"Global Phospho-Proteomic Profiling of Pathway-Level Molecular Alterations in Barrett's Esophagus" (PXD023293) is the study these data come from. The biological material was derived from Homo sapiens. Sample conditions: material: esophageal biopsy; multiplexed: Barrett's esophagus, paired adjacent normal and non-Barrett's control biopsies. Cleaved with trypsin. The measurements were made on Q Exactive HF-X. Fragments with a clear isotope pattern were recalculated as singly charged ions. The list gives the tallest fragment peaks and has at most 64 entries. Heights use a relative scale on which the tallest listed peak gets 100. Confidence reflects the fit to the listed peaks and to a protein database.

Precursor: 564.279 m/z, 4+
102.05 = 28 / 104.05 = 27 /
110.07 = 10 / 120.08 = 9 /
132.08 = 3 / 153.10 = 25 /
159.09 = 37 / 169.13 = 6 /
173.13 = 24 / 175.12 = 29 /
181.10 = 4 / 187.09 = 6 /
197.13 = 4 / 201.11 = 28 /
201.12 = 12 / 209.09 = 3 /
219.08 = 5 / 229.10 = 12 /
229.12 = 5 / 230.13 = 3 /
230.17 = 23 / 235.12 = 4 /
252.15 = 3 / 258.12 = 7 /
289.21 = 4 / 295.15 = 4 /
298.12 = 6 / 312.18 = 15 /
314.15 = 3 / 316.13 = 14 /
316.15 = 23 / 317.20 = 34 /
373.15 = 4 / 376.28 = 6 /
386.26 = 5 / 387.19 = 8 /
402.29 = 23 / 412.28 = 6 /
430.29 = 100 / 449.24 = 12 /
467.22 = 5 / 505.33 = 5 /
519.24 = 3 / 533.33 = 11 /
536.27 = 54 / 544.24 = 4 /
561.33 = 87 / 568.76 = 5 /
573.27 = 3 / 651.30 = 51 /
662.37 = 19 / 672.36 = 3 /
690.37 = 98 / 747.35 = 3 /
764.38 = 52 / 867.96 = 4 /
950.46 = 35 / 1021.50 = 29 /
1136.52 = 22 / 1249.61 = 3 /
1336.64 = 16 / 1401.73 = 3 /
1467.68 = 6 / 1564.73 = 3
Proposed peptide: [TMT6plex]-SIMEPMSLDAWLDSHHR (prob. 0.99)
Molecular formula: C95[13C]4H153N26[15N]O29S2; Theoretical neutral mass: 2253.0873 Da; Share of listed intensity explained: 91%; Backbone bonds with an ion: 16 of 16; Species: Homo sapiens; Precursor neutral mass: 2253.087 Da
Fragment ions: 102.05: imm. E, 104.05: imm. M, 110.07: imm. H, 159.09: imm. W, 173.13: int SL-CO, 175.12: y1, 201.11: int PM-CO, 201.12: int SL, 219.08: int MS, 229.10: int PM, 229.12: int LD, 230.13: int AW-CO, 230.17: cleaved tag, 258.12: int AW, 289.21: a1, 295.15: y2-NH3, 298.12: int PMS-H2O, 312.18: y2, 316.13: int PMS, 316.15: int SLD, 317.20: b1, 373.15: int DAW, 387.19: int SLDA, 402.29: a2, 412.28: b2-H2O, 430.29: b2, 449.24: y3, 467.22: y7-NH3^2, 519.24: y4-NH3, 533.33: a3, 536.27: y4, 544.24: int PMSLD, 561.33: b3, 568.76: y9^2, 651.30: y5, 662.37: a4, 672.36: b4-H2O, 690.37: b4, 747.35: y6-NH3, 764.38: y6, 950.46: y7, 1021.50: y8, 1136.52: y9, 1249.61: y10, 1336.64: y11, 1467.68: y12, 1564.73: y13